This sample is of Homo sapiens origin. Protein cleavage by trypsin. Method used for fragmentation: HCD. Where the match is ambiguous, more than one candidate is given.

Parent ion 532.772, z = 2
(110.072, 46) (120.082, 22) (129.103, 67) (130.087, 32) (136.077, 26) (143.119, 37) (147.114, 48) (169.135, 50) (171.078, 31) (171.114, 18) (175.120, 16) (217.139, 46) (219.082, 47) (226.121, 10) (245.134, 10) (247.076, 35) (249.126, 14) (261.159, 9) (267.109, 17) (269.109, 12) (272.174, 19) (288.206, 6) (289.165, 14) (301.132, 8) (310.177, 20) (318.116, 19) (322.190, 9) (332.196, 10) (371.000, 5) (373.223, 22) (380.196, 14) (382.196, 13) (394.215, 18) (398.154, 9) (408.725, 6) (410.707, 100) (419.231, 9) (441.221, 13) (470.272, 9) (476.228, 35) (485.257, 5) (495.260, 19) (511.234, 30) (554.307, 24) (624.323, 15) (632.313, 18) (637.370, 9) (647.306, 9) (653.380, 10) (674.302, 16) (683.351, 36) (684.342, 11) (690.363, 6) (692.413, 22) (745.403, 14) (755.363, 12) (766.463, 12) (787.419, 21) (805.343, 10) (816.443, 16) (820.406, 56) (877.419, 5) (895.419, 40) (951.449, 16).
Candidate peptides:
- IMHEIMYK: confident
Formula: C48H77N11O12S2
Theoretical neutral mass: 1063.5195 Da
Explained intensity: 51%
Residues the ladder does not order: none
Peak labels: H immonium = 110.07, y1-H2O = 129.10, y1-NH3 = 130.09, Y immonium = 136.08, y1 = 147.11, a2 = 217.14, b2 = 245.13, internal-HE = 267.11, internal-MH = 269.11, y2 = 310.18, internal-HEI = 380.20, b3 = 382.20, internal-MHE = 398.15, y6++ = 410.71, y3 = 441.22, y7++ = 476.23, b4 = 511.23, y4 = 554.31, b5 = 624.32, y5 = 683.35, b6 = 755.36, y6 = 820.41, y7 = 951.45